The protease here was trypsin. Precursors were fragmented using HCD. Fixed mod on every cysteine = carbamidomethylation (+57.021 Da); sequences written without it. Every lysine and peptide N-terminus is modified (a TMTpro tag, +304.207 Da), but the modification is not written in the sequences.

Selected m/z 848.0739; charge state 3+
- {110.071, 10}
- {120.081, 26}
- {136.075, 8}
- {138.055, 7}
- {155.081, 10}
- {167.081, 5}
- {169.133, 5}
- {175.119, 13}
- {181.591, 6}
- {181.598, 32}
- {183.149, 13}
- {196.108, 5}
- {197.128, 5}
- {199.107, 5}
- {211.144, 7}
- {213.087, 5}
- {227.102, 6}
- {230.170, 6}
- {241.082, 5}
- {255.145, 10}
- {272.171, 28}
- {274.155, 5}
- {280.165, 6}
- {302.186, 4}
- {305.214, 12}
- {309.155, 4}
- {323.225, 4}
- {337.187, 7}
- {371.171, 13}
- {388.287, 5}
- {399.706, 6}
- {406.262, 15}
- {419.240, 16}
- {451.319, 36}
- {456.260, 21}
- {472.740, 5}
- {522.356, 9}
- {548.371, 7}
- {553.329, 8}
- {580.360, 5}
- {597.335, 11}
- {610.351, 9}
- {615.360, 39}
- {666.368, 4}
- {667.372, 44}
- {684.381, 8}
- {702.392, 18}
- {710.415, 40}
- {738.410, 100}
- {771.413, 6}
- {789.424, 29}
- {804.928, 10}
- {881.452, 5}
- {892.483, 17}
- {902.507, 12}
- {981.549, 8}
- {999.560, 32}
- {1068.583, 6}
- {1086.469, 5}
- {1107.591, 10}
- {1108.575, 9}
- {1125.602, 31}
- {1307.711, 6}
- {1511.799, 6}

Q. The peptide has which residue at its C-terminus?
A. Arginine [R].

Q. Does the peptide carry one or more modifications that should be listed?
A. Affirmative: phosphorylation on S9 and phosphorylation on S12.

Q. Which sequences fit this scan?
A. TFGGAPGFS(+79.97)LGS(+79.97)PLSSPVFPR - secure

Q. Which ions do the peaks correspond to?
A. 175.119 is y1; 272.171 is y2; 419.240 is y3; 615.360 is y5; 702.392 is y6; 789.424 is y7; 902.507 is y8; 999.560 is y9; 406.262 is b1; 553.329 is b2; 610.351 is b3; 667.372 is b4; 738.410 is b5; 892.483 is b7; 255.145 is y2-NH3; 684.381 is y6-H2O; 771.413 is y7-H2O; 981.549 is y9-H2O; 1068.583 is y10-H3PO4; 1125.602 is y11-H3PO4; 1108.575 is b9-H3PO4; 710.415 is a5; 155.081 is int(PG); 169.133 is int(PV-CO); 183.149 is int(PL-CO); 197.128 is int(PV); 211.144 is int(PL); 120.081 is immonium F; 305.214 is tag ion